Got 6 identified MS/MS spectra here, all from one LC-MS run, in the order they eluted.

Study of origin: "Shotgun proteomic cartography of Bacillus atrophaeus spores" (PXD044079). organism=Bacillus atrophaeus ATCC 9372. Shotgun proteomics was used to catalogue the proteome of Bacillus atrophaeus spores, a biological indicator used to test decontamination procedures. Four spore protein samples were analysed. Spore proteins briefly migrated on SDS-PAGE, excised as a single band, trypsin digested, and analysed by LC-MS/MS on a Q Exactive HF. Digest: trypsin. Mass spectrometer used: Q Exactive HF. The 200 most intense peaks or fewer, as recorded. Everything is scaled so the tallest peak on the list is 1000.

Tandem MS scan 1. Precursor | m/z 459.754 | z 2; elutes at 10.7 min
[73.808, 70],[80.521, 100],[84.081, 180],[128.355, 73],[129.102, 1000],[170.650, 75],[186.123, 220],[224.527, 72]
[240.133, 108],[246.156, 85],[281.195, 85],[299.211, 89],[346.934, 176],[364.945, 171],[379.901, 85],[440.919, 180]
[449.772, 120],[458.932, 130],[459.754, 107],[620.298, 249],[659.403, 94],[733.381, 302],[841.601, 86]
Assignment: GKLGTSEAR - fairly high, 90%
Theoretical neutral mass: 917.4930 Da | Backbone bonds with an ion: 3 of 8 | Protein: DNA topoisomerase 4 subunit B (parE, A0ABM5LWY9) | Location: 342-350 | Taxon: Bacillus atrophaeus | Precursor neutral mass: 917.493 Da
Ions assigned: Imm-K-NH3 (84.08); b2 (186.12); y2 (246.16); b3-H2O (281.20); b3 (299.21); p(2+) (459.75); y6 (620.30); y7 (733.38)

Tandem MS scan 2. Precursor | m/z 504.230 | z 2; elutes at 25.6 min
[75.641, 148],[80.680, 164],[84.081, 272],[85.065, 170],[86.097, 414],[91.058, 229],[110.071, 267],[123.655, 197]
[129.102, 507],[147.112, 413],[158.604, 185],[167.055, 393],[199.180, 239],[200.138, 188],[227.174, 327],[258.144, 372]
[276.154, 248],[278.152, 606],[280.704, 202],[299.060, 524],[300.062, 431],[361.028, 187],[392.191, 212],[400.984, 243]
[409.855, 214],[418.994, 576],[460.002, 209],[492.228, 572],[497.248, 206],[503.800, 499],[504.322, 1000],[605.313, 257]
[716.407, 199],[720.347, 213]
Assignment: ESADLTDEK - high, 99%
Theoretical neutral mass: 1006.4455 Da | Backbone bonds with an ion: 5 of 8 | Protein: Cytidylate kinase (cmk, A0ABM5LY80) | Location: 49-57 | Taxon: Bacillus atrophaeus | Precursor neutral mass: 1006.445 Da
Ions assigned: Imm-K-NH3 (84.08); Imm-L/I (86.10); y1-H2O (129.10); y1 (147.11); y2-H2O (258.14); y2 (276.15); y4 (492.23); y5 (605.31); y6 (720.35)

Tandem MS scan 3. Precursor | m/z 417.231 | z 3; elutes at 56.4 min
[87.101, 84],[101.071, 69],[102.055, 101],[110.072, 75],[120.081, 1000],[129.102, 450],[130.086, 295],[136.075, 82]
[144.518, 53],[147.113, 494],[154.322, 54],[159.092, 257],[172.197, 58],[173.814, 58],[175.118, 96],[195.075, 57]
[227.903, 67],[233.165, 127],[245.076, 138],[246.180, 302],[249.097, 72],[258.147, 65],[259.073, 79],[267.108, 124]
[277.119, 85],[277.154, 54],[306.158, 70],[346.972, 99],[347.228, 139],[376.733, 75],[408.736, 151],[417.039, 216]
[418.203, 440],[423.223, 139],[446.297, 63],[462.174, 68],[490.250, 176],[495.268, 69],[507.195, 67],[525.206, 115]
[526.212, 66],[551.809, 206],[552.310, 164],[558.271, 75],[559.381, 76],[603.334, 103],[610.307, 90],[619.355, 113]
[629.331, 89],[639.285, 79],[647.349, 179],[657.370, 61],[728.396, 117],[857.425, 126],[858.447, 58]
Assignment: FLRETIDEVK - high, 99%
Theoretical neutral mass: 1248.6714 Da | Backbone bonds with an ion: 6 of 9 | Protein: NADPH dehydrogenase (namA, A0ABM5LYM7) | Location: 196-205 | Taxon: Bacillus atrophaeus | Precursor neutral mass: 1248.671 Da
Ions assigned: Imm-E (102.06); Imm-F (120.08); y1-H2O (129.10); y1-NH3 (130.09); y1 (147.11); a2 (233.17); int(DE) (245.08); y2 (246.18); y4 (490.25); y8(2+) (495.27); y9(2+) (551.81); y9(2+)+i (552.31); y5 (603.33); a5 (619.36); b5 (647.35)

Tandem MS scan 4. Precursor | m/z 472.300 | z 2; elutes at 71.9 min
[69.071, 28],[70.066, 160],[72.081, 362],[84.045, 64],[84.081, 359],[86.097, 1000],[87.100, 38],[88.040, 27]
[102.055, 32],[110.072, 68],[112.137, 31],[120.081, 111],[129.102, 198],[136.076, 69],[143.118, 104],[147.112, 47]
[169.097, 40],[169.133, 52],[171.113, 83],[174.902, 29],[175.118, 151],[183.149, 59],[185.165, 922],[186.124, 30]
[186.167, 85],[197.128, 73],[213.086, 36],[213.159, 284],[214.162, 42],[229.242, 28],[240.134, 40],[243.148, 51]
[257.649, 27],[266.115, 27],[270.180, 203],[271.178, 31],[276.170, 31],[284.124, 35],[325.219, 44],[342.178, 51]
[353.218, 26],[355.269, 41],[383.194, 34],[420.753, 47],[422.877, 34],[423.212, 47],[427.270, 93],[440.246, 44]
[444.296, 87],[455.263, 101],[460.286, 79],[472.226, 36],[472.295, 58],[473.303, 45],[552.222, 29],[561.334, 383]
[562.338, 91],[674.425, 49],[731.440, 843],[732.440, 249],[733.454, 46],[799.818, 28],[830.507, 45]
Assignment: LVGITTAIR - high, 99%
Theoretical neutral mass: 942.5862 Da | Backbone bonds with an ion: 6 of 8 | Protein: DGQHR domain-containing protein (BATR1942_07685, A0ABN3ZAB1) | Location: 234-242 | Taxon: Bacillus atrophaeus | Precursor neutral mass: 942.585 Da
Ions assigned: Imm-V (72.08); Imm-L/I (86.10); Imm-L/I+i (87.10); int(GI-CO) (143.12); int(GI) (171.11); y1 (175.12); a2 (185.17); a2+i (186.17); b2 (213.16); b2+i (214.16); b3 (270.18); y2-NH3 (271.18); y4 (460.29); p(2+) (472.30); y5 (561.33); y5+i (562.34); y7 (731.44); y7+i (732.44); y8 (830.51)

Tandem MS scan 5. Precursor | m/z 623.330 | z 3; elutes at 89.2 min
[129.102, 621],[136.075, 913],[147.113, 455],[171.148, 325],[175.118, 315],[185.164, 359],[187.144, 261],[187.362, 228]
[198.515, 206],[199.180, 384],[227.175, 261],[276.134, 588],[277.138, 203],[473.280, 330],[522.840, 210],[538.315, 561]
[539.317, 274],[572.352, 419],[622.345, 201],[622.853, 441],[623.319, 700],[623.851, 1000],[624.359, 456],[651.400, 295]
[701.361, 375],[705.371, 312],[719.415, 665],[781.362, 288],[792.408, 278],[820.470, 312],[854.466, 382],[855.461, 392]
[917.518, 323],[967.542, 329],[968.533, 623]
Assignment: KNVDMIYSPTFVVQAR - fairly high, 90%
Theoretical neutral mass: 1866.9662 Da | Backbone bonds with an ion: 7 of 15 | Protein: Carboxylesterase (BATR1942_14775, A0ABN3ZEH5) | Location: 175-190 | Taxon: Bacillus atrophaeus | Precursor neutral mass: 1866.968 Da
Ions assigned: Imm-Y (136.08); y1 (175.12); y4 (473.28); y5 (572.35); b6 (701.36); y6 (719.42); y7 (820.47); y8 (917.52)

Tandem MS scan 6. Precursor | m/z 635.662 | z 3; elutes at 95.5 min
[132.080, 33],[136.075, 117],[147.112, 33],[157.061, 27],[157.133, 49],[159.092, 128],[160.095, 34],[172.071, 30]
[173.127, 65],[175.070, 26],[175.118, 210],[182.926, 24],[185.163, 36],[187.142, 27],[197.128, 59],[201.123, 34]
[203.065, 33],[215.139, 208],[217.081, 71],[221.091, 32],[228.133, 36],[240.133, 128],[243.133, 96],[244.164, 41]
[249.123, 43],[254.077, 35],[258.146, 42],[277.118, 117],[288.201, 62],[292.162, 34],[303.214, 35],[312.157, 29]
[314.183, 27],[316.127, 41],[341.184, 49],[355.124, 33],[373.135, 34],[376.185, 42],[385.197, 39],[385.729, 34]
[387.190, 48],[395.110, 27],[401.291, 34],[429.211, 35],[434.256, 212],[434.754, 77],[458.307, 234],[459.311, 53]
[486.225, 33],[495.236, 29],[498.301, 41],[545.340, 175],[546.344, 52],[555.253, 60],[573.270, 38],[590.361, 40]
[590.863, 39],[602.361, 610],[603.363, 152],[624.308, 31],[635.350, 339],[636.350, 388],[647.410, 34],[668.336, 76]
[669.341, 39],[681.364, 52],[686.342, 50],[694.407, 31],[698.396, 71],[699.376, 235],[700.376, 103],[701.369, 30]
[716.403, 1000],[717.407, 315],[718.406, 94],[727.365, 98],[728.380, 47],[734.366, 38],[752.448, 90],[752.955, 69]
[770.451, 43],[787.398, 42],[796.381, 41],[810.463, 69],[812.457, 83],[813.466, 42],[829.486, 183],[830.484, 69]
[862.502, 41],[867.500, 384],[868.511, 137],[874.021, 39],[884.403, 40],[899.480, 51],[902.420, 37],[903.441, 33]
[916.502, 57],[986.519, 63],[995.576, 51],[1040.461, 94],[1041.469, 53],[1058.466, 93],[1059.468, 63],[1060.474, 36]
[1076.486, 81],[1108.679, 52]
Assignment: EKEWLTDSSLNGSGLLR - high, 99%
Theoretical neutral mass: 1903.9640 Da | Backbone bonds with an ion: 15 of 16 | Protein: Metal-binding hydrolase (BATR1942_10710, A0ABM5LYQ9) | Location: 81-97 | Taxon: Bacillus atrophaeus | Precursor neutral mass: 1903.964 Da
Ions assigned: int(SS-H2O) (157.06); Imm-W (159.09); Imm-W+i (160.10); int(NG) (172.07); int(SL-CO) (173.13); int(SS) (175.07); y1 (175.12); int(LT-CO) (187.14); int(LT-H2O) (197.13); int(SL) (201.12); int(DS) (203.07); int(LT) (215.14); int(TD) (217.08); int(LN) (228.13); b2-H2O (240.13); b2 (258.15); y2 (288.20); int(EW) (316.13); b6-H2O(2+) (385.20); b3 (387.19); y3 (401.29); int(EWL) (429.21); y4 (458.31); y4+i (459.31); b8-H2O(2+) (486.23); b8(2+) (495.24); y5 (545.34); y5+i (546.34); b4-H2O (555.25); b4 (573.27); y6 (602.36); y6+i (603.36); b5-H2O (668.34); b5-H2O+i (669.34); b5 (686.34); y7-H2O (698.40); y7-NH3 (699.38); y7-NH3+i (700.38); y7 (716.40); y7+i (717.41); y7+2i (718.41); b6 (787.40); y8-NH3 (812.46); y8-NH3+i (813.47); y8 (829.49); y8+i (830.48); b7-H2O (884.40); y9-NH3 (899.48); b7 (902.42); y10-NH3 (986.52); b9-H2O (1058.47); b9-H2O+i (1059.47); b9-H2O+2i (1060.47); b9 (1076.49)